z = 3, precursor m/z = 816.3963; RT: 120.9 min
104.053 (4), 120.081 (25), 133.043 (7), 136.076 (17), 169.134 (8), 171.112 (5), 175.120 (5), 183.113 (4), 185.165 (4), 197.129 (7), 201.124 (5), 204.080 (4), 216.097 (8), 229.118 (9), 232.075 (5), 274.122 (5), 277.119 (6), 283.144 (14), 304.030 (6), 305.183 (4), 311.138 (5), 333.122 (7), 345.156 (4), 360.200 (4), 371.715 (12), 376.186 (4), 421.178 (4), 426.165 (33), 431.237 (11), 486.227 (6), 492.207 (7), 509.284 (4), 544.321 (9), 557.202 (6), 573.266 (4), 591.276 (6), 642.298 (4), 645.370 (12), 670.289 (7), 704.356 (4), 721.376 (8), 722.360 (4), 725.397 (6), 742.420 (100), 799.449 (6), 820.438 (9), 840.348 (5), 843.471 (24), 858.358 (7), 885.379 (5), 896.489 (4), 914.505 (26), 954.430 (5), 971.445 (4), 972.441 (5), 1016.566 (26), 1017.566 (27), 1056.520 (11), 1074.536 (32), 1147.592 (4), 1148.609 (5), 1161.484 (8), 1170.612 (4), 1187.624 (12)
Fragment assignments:
  175.120 y1
  360.200 y3
  431.237 y4
  544.321 y5
  645.370 y6
  742.420 y7
  371.715 y7++
  843.471 y8
  914.505 y9
  1074.536 y10
  1187.624 y11
  311.138 b2
  426.165 b3
  557.202 b4
  670.289 b5
  885.379 b7
  1161.484 b9
  725.397 y7-NH3
  896.489 y9-H2O
  1056.520 y10-H2O
  1170.612 y11-NH3
  283.144 a2
  642.298 a5
  183.113 internal IS-H2O
  201.124 internal IS
  204.080 internal C(cam)A-CO
  229.118 internal EV
  232.075 internal C(cam)A
  274.122 internal IC(cam)
  277.119 internal FE
  333.122 internal C(cam)AT
  345.156 internal IC(cam)A
  376.186 internal FEV
  492.207 internal SQFE
  104.053 immonium M
  120.081 immonium F
  133.043 immonium C(cam)
  136.076 immonium Y
Peptide: FYDMISQFEVIC(cam)ATPTLANAR
ID confidence: 0.99
Monoisotopic mass: 2446.1661 Da
Error: +0.4 ppm
Cleavages seen: 16 of 20
Observed mass: 2446.167 Da
Probable second peptide in the scan: QSSYYTQLVEVMPVVSSLESAK [z=3] - b2 216.097, y3 305.183, y7 721.376, y8 820.438, b7 858.358, b8 971.445, y10 1016.566

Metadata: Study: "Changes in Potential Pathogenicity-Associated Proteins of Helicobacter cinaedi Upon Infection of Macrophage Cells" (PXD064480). Organism of origin: Helicobacter cinaedi CCUG 18818 = ATCC BAA-847. Bacterial cells lysed in SDS/urea, reduced with DTT, alkylated with iodoacetamide, trypsin digested, StageTip desalted; nanoLC on 50 cm C18 column, Q Exactive HF-X DDA top-15 HCD; Mascot and X! Tandem search. For digestion, trypsin was used.